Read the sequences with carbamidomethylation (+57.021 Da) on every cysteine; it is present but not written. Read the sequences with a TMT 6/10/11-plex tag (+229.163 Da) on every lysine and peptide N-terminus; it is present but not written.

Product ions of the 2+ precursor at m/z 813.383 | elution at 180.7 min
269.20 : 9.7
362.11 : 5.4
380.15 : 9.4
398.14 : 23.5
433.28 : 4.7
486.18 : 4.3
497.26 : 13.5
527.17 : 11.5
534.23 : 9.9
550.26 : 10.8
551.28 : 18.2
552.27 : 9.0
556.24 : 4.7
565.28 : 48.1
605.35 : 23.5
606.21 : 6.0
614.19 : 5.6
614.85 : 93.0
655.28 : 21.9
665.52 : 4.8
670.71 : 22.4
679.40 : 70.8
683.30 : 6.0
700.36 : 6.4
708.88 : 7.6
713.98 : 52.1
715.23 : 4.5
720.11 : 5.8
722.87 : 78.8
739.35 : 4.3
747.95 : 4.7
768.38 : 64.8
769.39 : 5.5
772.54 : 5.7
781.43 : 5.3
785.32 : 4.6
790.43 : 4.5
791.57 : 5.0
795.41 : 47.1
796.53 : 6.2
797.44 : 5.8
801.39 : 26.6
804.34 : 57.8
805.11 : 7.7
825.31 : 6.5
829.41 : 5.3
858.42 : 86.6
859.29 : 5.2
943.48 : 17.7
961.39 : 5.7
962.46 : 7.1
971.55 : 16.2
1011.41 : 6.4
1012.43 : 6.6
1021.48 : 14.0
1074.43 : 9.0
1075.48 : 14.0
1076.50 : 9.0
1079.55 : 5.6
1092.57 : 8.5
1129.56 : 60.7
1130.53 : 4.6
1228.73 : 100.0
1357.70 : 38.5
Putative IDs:
* LQQDDNWVESY [confident]
Modified residues: only the fixed ones
Matched intensity: 27%
Backbone bonds with an ion: 5 of 10
Specificity: one end was not made by the enzyme
Annotated peaks: 1228.73 b8+ | 1129.56 b7+ | 804.34 parent-H2O++ | 1357.70 b9+ | 398.14 y3+ | 943.48 b6+ | 497.26 y4+ | 269.20 y2+ | 380.15 y3-H2O+ | 683.30 y5+ | 829.41 b5+ | 1130.53 b7+ M+1

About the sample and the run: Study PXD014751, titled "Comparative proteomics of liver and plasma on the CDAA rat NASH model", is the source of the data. The sample derives from Rattus norvegicus. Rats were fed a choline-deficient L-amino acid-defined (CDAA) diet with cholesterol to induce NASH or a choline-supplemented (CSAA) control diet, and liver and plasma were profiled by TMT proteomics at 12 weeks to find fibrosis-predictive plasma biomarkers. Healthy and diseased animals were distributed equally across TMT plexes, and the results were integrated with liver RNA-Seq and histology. Conditions of this sample: strain: Han Wistar (RjHan:WI); time: 12 weeks on diet; diet: CDAA and CSAA animals mixed in one TMT plex. Peptides were generated by digestion with trypsin. Run on Orbitrap Fusion Lumos, fragmented with CID. Expect fragment mass errors of up to 0.5 m/z.